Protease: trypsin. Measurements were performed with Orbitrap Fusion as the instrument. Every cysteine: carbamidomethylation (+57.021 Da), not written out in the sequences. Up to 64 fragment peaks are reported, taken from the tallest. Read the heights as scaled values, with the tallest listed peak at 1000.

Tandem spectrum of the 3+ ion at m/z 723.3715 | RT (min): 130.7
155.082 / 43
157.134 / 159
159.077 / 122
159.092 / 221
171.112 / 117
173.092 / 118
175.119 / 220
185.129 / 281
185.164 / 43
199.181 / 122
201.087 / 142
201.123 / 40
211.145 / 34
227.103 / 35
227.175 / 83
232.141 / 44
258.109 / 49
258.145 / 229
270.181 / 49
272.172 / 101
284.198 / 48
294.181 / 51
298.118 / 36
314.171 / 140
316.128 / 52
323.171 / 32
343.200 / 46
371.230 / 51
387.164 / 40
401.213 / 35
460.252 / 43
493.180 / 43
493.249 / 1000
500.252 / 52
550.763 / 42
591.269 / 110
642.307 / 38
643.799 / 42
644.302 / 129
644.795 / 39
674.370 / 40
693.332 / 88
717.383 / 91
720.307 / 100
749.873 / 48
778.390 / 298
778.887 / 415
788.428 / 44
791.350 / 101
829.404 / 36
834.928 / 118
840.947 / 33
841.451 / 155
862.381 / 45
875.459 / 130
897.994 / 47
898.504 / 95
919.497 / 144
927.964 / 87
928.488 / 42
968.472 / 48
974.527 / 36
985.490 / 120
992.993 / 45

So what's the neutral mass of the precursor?
Taking the proton mass 1.00728 off the m/z and then multiplying by 3 gives 2167.093 Da.

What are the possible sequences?
LAEWLGLVWDPEMARPER (confidence 0.99)

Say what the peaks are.
157.134	a2+
159.092	W immonium
171.112	internal LG
173.092	internal AE-CO
175.119	y1+
185.129	b2+
201.087	internal AE
227.103	internal PE
270.181	internal GLV
284.198	internal LGL
298.118	internal EW-H2O
314.171	b3+
316.128	internal EW
387.164	internal AEW
401.213	y3+
493.249	y8++
500.252	b4+
550.763	y9++
643.799	y10++
693.332	y11++
749.873	y12++
778.390	y13++
778.887	y13++ M+1
834.928	y14++
927.964	y15++
968.472	y8-NH3+
985.490	y8+

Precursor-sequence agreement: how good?
Calculated m/z 723.3701 implies an error of +1.9 ppm.